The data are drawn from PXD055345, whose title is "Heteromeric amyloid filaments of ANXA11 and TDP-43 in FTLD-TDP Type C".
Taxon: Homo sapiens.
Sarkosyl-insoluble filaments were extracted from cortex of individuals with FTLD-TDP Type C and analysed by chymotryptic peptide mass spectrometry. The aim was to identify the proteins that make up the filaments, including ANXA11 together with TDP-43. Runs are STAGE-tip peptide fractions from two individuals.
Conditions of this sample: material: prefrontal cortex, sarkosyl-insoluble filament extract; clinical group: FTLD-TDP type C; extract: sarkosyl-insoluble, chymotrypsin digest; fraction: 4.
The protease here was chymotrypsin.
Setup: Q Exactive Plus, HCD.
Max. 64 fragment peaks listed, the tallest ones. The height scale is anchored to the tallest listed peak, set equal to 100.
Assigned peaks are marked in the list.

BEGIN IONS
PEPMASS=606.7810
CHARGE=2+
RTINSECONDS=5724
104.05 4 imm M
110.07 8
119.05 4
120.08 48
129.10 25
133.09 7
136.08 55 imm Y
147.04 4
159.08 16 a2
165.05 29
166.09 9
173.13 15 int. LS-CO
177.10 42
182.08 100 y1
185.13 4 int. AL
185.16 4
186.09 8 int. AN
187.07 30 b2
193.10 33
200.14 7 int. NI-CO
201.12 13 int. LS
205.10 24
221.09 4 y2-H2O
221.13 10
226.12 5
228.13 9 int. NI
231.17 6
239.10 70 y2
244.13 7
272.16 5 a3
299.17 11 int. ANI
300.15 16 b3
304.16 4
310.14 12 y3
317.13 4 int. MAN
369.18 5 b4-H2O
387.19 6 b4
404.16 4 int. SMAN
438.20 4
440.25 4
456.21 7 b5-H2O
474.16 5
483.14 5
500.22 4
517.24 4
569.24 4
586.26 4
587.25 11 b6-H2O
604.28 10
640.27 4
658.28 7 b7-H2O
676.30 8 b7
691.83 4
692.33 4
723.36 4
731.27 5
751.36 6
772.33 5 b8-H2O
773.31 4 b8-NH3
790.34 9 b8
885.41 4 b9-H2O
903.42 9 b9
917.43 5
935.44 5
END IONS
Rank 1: DALSSMANIAGY - 99%
PTMs: none
Molecular formula: C51H81N13O19S
Precursor error: -1.5 ppm
Explained intensity: 57%
Cleavages seen: 8 of 11
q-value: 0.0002
Protein: NAD(P) transhydrogenase, mitochondrial (NNT, Q13423)
Residues: 190-201
Protein's organism: Homo sapiens
Precursor neutral mass: 1211.547 Da